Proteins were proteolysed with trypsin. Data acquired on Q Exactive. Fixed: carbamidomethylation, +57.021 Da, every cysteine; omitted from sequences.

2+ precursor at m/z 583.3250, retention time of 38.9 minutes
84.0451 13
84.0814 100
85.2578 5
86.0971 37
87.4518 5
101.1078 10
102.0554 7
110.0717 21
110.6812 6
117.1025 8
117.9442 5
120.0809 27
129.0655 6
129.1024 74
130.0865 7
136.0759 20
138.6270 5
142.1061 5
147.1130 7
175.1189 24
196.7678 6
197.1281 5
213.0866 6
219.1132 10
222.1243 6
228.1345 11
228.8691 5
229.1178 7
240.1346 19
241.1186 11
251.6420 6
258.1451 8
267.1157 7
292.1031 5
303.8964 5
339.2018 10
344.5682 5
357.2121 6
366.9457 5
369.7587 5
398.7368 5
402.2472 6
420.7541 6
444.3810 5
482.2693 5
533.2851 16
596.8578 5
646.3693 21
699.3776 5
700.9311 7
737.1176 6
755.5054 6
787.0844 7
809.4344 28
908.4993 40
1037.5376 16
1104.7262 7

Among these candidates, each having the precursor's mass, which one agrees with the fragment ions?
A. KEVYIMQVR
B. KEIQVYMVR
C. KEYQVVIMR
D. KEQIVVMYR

Candidate A.

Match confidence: firm, 99%
Peak identities:
* 84.0451 = E-H2O immonium
* 84.0814 = K-NH3 immonium
* 86.0971 = L/I immonium
* 101.1078 = a1
* 102.0554 = E immonium
* 136.0759 = Y immonium
* 175.1189 = y1
* 240.1346 = b2-H2O
* 241.1186 = b2-NH3
* 258.1451 = b2
* 339.2018 = b3-H2O
* 357.2121 = b3
* 402.2472 = y3
* 533.2851 = y4
* 646.3693 = y5
* 809.4344 = y6
* 908.4993 = y7
* 1037.5376 = y8